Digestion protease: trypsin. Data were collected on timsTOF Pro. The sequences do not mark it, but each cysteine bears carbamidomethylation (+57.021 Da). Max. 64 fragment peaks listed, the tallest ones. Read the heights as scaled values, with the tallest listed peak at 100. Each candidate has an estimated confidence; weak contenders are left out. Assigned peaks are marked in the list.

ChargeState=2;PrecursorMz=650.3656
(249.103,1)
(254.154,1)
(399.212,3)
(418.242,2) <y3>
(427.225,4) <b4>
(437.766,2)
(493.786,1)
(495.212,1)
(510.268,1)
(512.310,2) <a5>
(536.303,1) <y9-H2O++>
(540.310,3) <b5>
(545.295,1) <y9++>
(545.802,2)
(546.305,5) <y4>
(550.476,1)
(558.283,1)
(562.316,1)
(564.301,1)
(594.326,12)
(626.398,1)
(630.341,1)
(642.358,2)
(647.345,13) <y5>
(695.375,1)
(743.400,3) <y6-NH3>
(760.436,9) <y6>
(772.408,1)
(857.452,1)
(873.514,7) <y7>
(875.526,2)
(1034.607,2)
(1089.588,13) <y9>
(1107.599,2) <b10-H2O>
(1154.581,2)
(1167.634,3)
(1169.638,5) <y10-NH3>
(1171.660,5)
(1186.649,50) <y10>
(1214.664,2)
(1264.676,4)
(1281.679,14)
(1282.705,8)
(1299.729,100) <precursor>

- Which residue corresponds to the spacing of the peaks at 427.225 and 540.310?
  Observed 113.085, residue mass 113.084, matched to leucine or isoleucine (L/I).

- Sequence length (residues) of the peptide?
  11 residues.

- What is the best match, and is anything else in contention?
  LPSELLTQKDR
Est. probability: 0.99
Other candidates: none

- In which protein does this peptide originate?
  Putative hemolysin (SAMN05444388_10825, A0A1M5R6E0), residues 223 to 233 (other genes whose proteins hold it: 1).

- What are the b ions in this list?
  b4 and b5.

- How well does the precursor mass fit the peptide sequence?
  The expected m/z is 650.3670, making the error -2.1 ppm.